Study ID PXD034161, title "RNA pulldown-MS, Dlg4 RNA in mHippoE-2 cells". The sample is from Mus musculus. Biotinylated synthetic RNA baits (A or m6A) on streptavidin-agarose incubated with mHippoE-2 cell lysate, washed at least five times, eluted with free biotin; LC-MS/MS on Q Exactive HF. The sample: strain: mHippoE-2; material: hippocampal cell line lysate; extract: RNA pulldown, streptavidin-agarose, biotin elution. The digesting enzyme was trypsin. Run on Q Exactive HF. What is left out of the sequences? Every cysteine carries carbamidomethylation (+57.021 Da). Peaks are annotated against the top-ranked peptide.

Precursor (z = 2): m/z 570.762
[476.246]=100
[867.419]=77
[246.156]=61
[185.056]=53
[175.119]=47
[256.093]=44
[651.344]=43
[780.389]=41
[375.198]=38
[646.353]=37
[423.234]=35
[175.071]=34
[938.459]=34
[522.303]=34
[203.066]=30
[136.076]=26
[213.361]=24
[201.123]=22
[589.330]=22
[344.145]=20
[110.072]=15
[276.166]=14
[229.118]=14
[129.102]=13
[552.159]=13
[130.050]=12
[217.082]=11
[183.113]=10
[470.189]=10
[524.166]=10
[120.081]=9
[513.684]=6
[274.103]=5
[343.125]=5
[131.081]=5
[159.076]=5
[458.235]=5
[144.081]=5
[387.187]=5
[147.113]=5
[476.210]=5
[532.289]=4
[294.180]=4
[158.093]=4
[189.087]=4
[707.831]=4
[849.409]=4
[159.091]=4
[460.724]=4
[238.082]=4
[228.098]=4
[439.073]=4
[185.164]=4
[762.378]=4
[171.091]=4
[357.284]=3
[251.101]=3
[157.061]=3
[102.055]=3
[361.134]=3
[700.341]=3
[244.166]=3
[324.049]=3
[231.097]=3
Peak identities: 175.119 = y1 +R | 276.166 = y2 +T | 423.234 = y3 +F | 522.303 = y4 +V | 651.344 = y5 +E | 780.389 = y6 +E | 867.419 = y7 +S | 938.459 = y8 +A | 203.066 = b2 +DS | 274.103 = b3 +A | 361.134 = b4 +S | 158.093 = y1-NH3 | 762.378 = y6-H2O | 849.409 = y7-H2O | 460.724 = y8-H2O++ | 185.056 = b2-H2O | 256.093 = b3-H2O | 343.125 = b4-H2O | 175.071 = a2 | 131.081 = int(SA-CO) | 159.076 = int(SA) | 189.087 = int(SE-CO) | 201.123 = int(EV-CO) | 217.082 = int(SE) | 229.118 = int(EV) | 102.055 = imm. E | 120.081 = imm. F
Peptide: DSASEEVFTR
Match confidence: 0.99
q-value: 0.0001 | Observed mass: 1139.509 Da | Residues whose order the peaks leave open: D1-S2